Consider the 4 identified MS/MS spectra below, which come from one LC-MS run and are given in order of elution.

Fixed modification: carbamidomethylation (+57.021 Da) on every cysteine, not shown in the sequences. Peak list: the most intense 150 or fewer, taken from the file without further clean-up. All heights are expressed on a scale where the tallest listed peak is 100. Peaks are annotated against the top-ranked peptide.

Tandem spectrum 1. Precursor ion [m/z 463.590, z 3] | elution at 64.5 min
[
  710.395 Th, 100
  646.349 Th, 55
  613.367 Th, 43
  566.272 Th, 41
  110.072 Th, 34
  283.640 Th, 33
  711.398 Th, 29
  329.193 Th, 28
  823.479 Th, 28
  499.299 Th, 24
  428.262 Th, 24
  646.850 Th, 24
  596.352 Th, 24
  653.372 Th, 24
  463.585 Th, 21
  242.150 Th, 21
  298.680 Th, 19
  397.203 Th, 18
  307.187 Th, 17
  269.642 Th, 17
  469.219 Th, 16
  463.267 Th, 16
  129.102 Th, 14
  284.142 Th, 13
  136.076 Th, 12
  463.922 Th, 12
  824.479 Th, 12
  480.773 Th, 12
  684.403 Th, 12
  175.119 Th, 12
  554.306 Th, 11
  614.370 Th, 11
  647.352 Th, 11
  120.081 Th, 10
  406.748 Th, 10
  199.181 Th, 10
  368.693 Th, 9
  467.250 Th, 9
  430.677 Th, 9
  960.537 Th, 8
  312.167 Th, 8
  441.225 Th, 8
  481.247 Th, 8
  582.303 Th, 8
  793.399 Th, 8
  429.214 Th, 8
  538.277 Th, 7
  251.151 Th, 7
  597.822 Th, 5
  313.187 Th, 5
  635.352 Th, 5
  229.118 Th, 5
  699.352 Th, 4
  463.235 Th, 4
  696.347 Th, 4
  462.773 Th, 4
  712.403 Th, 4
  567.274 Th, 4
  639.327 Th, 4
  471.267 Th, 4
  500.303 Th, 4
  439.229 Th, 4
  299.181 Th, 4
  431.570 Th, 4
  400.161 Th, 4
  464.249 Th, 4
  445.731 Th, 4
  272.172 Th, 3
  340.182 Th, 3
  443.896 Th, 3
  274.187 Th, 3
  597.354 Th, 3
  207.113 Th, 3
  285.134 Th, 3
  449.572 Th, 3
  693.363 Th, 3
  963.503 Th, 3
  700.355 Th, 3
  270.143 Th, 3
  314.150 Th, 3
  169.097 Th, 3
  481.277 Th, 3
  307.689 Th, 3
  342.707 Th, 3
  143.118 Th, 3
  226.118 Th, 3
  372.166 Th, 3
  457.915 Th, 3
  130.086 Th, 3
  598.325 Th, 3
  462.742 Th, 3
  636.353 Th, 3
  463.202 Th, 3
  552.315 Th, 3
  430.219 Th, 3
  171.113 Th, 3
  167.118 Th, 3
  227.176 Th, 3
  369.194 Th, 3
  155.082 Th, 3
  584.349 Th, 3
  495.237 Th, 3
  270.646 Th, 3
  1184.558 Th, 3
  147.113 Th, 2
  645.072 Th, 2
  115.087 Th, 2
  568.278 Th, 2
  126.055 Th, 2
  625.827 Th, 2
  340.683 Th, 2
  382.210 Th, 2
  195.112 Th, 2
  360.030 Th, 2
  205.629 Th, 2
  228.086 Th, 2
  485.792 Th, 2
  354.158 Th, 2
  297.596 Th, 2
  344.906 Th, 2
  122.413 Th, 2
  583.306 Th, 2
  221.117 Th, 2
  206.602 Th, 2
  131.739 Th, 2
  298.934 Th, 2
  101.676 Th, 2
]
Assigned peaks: y1 +R = 175.119; y2 +P = 272.172; y3 +G = 329.193; y4 +V = 428.262; y5 +A = 499.299; y6 +P = 596.352; y6++ = 298.680; y7 +G = 653.372; y8 +G = 710.395; y9 +L = 823.479; y10 +H = 960.537; y10++ = 480.773; y11++ +F = 554.306; y12++ +S = 597.822; y13++ +P = 646.349; b2 +PP = 195.112; b4 +SF = 429.214; b5 +H = 566.272; b5++ = 283.640; b6++ +L = 340.182; b7++ +G = 368.693; b8 +G = 793.399; b8++ = 397.203; b9++ +P = 445.731; b10++ +A = 481.247; y3-NH3 = 312.167; y8-NH3 = 693.363; a2 = 167.118; a5 = 538.277; parent-NH3+++ = 457.915; parent+++ = 463.585; int(LG-CO) = 143.118; int(GP) = 155.082; int(PA) = 169.097; int(LG) = 171.113; int(GPA) = 226.118; int(HL) = 251.151; int(FH) = 285.134; int(SFH-H2O) = 354.158; int(SFH) = 372.166; int(PSFH) = 469.219; int(PSFHL) = 582.303; int(PSFHLG) = 639.327; H immonium = 110.072; F immonium = 120.081; b5++ isotope = 284.142; y6++ isotope = 299.181; b6++ isotope = 340.683; b7++ isotope = 369.194; b4 isotope = 430.219; parent+++ isotope = 463.922; y10++ isotope = 481.277; y5 isotope = 500.303; b5 isotope = 567.274; b5 2nd isotope = 568.278; int(PSFHL) isotope = 583.306; y6 isotope = 597.354; y12++ isotope = 598.325; y13++ isotope = 646.850; y13++ 2nd isotope = 647.352; y8 isotope = 711.398; y8 2nd isotope = 712.403; y9 isotope = 824.479
Proposed peptide: PPSFHLGGPAVGPR [90%]
Formula: C64H97N19O16
Theoretical neutral mass: 1387.7361 Da
Share of listed intensity explained: 69%
Organism: Homo sapiens
Observed mass: 1387.748 Da

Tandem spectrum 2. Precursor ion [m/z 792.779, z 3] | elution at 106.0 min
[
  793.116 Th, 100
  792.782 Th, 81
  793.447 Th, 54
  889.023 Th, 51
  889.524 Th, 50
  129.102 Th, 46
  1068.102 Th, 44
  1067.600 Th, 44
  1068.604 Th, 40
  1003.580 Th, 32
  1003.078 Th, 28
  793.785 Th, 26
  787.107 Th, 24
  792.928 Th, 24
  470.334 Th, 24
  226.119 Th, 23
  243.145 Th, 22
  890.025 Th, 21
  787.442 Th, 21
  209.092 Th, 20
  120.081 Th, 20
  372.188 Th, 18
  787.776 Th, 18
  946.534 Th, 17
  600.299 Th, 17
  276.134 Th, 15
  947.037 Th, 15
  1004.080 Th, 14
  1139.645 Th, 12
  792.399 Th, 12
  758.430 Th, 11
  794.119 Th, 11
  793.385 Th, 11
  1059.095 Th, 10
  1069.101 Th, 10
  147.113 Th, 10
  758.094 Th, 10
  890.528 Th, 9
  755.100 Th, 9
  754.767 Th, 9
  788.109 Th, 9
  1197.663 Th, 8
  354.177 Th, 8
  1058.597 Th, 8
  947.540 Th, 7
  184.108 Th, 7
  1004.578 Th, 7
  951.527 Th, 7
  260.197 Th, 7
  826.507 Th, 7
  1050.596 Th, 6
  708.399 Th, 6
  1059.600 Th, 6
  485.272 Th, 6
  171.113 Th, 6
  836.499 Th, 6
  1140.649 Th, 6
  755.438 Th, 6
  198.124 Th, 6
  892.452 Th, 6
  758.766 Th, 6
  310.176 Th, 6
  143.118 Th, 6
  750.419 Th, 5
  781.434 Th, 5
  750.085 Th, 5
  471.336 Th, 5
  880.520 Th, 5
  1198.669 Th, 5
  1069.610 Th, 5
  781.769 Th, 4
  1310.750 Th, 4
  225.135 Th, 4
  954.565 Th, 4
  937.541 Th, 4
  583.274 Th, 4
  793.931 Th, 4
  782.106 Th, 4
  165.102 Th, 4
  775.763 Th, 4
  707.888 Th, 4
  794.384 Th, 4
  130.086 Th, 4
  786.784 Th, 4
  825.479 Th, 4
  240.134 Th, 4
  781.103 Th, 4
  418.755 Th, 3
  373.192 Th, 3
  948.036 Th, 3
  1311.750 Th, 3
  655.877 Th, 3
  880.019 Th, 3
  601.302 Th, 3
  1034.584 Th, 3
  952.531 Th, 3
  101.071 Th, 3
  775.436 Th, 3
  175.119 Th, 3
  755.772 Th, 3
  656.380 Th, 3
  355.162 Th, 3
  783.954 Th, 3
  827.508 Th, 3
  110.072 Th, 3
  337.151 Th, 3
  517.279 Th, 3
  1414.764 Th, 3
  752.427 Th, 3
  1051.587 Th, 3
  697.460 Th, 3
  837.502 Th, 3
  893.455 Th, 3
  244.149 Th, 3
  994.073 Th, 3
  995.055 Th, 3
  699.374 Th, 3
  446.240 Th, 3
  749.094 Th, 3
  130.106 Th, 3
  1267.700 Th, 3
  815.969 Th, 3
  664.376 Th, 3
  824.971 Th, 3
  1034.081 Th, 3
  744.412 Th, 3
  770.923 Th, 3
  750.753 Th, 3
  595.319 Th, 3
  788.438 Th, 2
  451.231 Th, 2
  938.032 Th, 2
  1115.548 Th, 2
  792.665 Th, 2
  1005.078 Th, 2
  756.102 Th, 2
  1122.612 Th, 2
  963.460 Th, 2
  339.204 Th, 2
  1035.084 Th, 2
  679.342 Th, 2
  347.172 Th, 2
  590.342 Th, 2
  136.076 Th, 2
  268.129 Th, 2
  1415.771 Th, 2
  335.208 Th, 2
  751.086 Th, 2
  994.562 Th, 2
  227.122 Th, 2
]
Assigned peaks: y1 +K = 147.113; y2 +Y = 310.176; y4 +RE = 595.319; y5 +I = 708.399; y6 +K = 836.499; y6++ = 418.755; y7 +D = 951.527; y8 +V = 1050.596; y9 +F = 1197.663; y10 +L = 1310.750; y10++ = 655.877; y12++ +QK = 783.954; y14++ +PI = 889.023; y15++ +D = 946.534; y16++ +L = 1003.078; y17++ +E = 1067.600; y18+++ +K = 754.767; b2 +NK = 243.145; b3 +E = 372.188; b4 +L = 485.272; b5 +D = 600.299; b10++ = 590.342; b13++ +FVD = 770.923; b17++ = 1034.081; y1-H2O = 129.102; y1-NH3 = 130.086; y12-NH3++ = 775.436; y14-H2O++ = 880.019; y16-H2O++ = 994.073; y16-NH3++ = 994.562; y17-H2O++ = 1058.597; b2-H2O = 225.135; b2-NH3 = 226.119; b3-H2O = 354.177; b3-NH3 = 355.162; b5-NH3 = 583.274; b6-H2O = 679.342; parent-H2O+++ = 786.784; parent-NH3+++ = 787.107; parent+++ = 792.782; int(PIQ) = 339.204; Q immonium = 101.071; F immonium = 120.081; Y immonium = 136.076; y1-H2O isotope = 130.106; b2-NH3 isotope = 227.122; b2 isotope = 244.149; b3 isotope = 373.192; b5 isotope = 601.302; y10++ isotope = 656.380; y18+++ isotope = 755.100; y18+++ 2nd isotope = 755.438; y18+++ 3rd isotope = 755.772; parent-NH3+++ isotope = 787.442; parent-NH3+++ 2nd isotope = 787.776; parent-NH3+++ 3rd isotope = 788.109; parent+++ isotope = 793.116; parent+++ 2nd isotope = 793.447; parent+++ 3rd isotope = 793.785; y6 isotope = 837.502; y14-H2O++ isotope = 880.520; y14++ isotope = 889.524; y14++ 2nd isotope = 890.025; y14++ 3rd isotope = 890.528; y15++ isotope = 947.037; y15++ 2nd isotope = 947.540; y15++ 3rd isotope = 948.036; y7 isotope = 952.531; y16++ isotope = 1003.580; y16++ 2nd isotope = 1004.080; y16++ 3rd isotope = 1004.578; b17++ isotope = 1034.584; b17++ 2nd isotope = 1035.084; y17-H2O++ isotope = 1059.095; y17-H2O++ 2nd isotope = 1059.600; y17++ isotope = 1068.102; y17++ 2nd isotope = 1068.604; y17++ 3rd isotope = 1069.101; y9 isotope = 1198.669; y10 isotope = 1311.750
Proposed peptide: NKELDPIQKLFVDKIREYK [99%]
Formula: C109H178N28O31
Theoretical neutral mass: 2375.3213 Da
Share of listed intensity explained: 75%
Organism: Homo sapiens
Observed mass: 2375.315 Da

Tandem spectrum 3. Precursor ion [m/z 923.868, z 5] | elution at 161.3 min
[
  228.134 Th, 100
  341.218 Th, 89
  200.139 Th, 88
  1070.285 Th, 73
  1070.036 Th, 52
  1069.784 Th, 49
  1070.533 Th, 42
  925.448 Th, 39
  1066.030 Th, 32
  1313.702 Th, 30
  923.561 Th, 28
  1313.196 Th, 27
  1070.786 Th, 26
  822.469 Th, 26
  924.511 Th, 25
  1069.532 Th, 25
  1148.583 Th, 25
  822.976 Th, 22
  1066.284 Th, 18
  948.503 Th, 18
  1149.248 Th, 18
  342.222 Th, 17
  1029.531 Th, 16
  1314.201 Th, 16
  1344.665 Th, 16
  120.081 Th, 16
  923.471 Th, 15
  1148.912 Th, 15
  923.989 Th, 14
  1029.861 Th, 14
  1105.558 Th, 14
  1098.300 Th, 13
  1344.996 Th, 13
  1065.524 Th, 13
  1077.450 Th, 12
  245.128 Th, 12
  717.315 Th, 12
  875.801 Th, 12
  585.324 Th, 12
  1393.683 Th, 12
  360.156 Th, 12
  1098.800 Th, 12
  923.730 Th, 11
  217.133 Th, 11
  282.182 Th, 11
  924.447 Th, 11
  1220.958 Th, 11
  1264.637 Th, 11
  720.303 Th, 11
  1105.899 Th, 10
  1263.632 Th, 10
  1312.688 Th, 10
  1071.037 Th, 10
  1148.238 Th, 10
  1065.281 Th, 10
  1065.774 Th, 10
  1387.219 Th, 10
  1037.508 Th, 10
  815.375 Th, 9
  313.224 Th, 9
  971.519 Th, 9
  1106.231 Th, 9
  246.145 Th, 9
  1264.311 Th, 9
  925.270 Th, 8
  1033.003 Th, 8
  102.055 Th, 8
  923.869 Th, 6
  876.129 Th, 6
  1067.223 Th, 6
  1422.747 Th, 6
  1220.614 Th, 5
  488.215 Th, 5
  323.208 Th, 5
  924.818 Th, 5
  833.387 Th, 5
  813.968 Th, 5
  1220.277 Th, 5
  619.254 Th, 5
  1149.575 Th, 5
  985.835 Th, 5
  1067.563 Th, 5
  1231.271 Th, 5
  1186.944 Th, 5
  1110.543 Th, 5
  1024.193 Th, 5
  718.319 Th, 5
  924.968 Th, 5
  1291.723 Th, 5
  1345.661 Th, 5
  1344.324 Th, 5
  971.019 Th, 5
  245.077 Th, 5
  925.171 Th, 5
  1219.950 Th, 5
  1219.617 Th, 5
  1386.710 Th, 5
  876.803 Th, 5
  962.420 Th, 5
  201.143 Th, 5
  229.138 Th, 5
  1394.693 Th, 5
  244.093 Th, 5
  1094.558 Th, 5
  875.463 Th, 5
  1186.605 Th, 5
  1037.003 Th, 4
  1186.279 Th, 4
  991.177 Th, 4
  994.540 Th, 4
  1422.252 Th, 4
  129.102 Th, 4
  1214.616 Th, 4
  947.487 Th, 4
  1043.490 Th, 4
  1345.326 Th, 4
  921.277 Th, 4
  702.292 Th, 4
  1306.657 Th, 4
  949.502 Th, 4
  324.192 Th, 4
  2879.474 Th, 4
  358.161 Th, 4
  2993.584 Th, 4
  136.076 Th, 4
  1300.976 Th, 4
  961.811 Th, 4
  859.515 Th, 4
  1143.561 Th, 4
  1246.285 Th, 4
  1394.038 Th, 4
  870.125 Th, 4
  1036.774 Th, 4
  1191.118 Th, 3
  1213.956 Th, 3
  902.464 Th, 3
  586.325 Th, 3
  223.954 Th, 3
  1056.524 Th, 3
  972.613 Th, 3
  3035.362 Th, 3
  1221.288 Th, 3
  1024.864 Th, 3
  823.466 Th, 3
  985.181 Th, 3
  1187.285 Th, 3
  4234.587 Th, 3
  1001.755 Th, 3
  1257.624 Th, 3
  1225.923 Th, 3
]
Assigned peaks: y2 +NL = 246.145; y5 +PIE = 585.324; y8 +PHQ = 947.487; y11 +PYW = 1393.683; y15++ = 971.019; y21++ = 1312.688; y21+++ = 875.463; y24+++ +EAF = 991.177; y28+++ = 1148.238; y30+++ +TI = 1219.617; b2 +NL = 228.134; b3 +I = 341.218; b33+++ = 1344.324; y3-NH3 = 358.161; y19-NH3++ = 1191.118; b3-H2O = 323.208; b3-NH3 = 324.192; b9-NH3 = 1043.490; a2 = 200.139; a3 = 313.224; parent^5 = 923.869; int(PFD) = 360.156; int(PFDQ) = 488.215; int(PFDQM) = 619.254; int(PFDQMT) = 720.303; E immonium = 102.055; F immonium = 120.081; Y immonium = 136.076; a2 isotope = 201.143; b2 isotope = 229.138; b3 isotope = 342.222; y5 isotope = 586.325; y21+++ isotope = 875.801; y21+++ 2nd isotope = 876.129; y15++ isotope = 971.519; y28+++ isotope = 1148.583; y28+++ 2nd isotope = 1148.912; y28+++ 3rd isotope = 1149.248; y30+++ isotope = 1219.950; y30+++ 2nd isotope = 1220.277; y30+++ 3rd isotope = 1220.614; y21++ isotope = 1313.196; y21++ 2nd isotope = 1313.702; y21++ 3rd isotope = 1314.201; b33+++ isotope = 1344.665; b33+++ 2nd isotope = 1344.996; b33+++ 3rd isotope = 1345.326; y11 isotope = 1394.693
Proposed peptide: NLIPFDQMTIEDLNEAFPETKLDKKKYPYWPHQPIENL [90%]
Formula: C214H320N50O62S
Theoretical neutral mass: 4614.3145 Da
Share of listed intensity explained: 40%
Organism: Homo sapiens
Observed mass: 4614.304 Da

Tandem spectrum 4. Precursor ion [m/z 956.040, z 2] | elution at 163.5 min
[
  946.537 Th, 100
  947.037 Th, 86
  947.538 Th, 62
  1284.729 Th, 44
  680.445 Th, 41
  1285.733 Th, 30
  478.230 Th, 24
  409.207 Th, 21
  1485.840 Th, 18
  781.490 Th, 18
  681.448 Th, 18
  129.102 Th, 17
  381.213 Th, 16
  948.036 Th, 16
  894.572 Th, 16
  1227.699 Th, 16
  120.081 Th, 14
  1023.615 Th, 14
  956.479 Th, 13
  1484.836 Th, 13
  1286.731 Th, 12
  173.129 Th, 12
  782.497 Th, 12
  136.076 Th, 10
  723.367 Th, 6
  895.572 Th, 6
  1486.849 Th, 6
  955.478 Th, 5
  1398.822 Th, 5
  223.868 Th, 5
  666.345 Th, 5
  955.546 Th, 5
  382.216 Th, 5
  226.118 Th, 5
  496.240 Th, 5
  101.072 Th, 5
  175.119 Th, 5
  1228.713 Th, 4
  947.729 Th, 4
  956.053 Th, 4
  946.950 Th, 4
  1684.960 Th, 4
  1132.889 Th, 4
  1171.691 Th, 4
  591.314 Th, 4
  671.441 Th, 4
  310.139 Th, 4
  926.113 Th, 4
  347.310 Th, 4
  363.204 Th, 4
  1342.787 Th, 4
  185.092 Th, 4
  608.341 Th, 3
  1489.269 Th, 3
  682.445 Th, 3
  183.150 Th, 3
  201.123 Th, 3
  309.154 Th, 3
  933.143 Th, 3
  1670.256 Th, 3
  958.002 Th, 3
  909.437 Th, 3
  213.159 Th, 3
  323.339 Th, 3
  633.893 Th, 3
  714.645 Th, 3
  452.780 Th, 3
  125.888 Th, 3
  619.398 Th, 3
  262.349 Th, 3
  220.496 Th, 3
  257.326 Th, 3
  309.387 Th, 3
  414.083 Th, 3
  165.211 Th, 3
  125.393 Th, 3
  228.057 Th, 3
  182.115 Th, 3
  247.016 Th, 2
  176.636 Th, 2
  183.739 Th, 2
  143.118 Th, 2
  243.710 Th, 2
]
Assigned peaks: y1 +R = 175.119; y6 = 680.445; y7 +T = 781.490; y8 +I = 894.572; y9 +E = 1023.615; y11 +GF = 1227.699; y12 +G = 1284.729; y14 +SL = 1484.836; y16 +TV = 1684.960; b2 +QP = 226.118; b3-H2O = 309.154; b3-NH3 = 310.139; b4-NH3 = 409.207; b5-NH3 = 496.240; b6-H2O = 608.341; b7-NH3 = 666.345; b8-NH3 = 723.367; a1 = 101.072; parent-H2O++ = 946.537; int(TV-CO) = 173.129; int(TV) = 201.123; int(VL) = 213.159; F immonium = 120.081; y6 isotope = 681.448; y6 2nd isotope = 682.445; y7 isotope = 782.497; y8 isotope = 895.572; parent-H2O++ isotope = 947.037; parent-H2O++ 2nd isotope = 947.538; parent-H2O++ 3rd isotope = 948.036; y12 isotope = 1285.733; y12 2nd isotope = 1286.731; y14 isotope = 1485.840; y14 2nd isotope = 1486.849
Proposed peptide: QPTVSLGGFEITPPVVLR with an M+1 precursor [90%]
Formula: C88H144N22O25
Theoretical neutral mass: 1909.0673 Da
Share of listed intensity explained: 73%
Organism: Homo sapiens
Observed mass: 1910.065 Da (M+1 peak)

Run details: Sample: Homo sapiens. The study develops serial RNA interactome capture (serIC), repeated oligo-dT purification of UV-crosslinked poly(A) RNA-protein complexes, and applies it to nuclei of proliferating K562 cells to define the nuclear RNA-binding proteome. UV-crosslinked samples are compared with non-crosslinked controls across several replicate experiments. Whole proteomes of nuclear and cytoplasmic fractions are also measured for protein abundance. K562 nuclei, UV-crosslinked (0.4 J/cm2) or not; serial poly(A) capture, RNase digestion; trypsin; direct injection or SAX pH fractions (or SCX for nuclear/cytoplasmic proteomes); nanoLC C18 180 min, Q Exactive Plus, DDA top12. Experimental condition: strain: K562; material: nuclear fraction; extract: total protein; method: nanoLC-MS/MS Q Exactive Plus, data-dependent; fraction: unfractionated. The peptide ions were fragmented by HCD.